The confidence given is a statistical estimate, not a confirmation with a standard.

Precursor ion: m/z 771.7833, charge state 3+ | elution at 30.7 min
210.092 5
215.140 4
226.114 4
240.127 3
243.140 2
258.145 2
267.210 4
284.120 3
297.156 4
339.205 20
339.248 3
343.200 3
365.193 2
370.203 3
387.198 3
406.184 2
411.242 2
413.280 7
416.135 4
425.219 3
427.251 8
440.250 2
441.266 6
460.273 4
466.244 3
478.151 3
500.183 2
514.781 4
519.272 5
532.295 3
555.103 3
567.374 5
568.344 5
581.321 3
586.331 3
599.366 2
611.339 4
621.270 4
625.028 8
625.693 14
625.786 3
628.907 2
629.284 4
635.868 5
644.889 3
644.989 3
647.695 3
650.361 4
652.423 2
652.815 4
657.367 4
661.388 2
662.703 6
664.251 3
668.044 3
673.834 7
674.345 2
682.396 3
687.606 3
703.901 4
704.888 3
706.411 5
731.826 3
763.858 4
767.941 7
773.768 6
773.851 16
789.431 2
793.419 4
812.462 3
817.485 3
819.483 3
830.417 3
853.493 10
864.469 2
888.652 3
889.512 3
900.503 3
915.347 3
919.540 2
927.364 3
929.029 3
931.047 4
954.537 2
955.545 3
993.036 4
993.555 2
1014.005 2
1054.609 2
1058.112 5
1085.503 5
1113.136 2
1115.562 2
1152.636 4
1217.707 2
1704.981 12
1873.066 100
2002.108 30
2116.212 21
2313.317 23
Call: VVLEPAAVKPGAQVTPVAAKPDR, secure, 99%
Modifications: none
Formula: C104H177N29O30
Mass error: +2.8 ppm
Explained intensity: 45%
Cleavages seen: 13 of 22
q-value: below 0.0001
Protein match: RND family efflux transporter, MFP subunit (CCNA_00979, A0A0H3C6V7)
Location: 336-358
Organism: Caulobacter vibrioides
Observed mass: 2312.328 Da
Order not shown by the fragments: P5-A6, P10-V14, P16-V17, P21-R23
Labelled peaks: 387.20 -> y3, 258.15 -> y4++, 586.33 -> y5, 657.37 -> y6, 853.49 -> y8, 427.25 -> y8++, 954.54 -> y9, 703.90 -> y14++, 767.94 -> y15++, 817.49 -> y16++, 1704.98 -> y17, 1873.07 -> y19, 2002.11 -> y20, 668.04 -> y20+++, 1058.11 -> y21++, 441.27 -> b4, 370.20 -> y7-NH3++, 993.04 -> y20-NH3++, 955.55 -> b20-NH3++, 2313.32 -> parent, 339.21 -> internal PAAV

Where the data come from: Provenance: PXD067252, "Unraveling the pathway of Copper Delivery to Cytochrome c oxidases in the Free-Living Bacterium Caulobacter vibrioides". The sample comes from Caulobacter vibrioides NA1000. Enzyme: trypsin. Acquired on timsTOF Pro.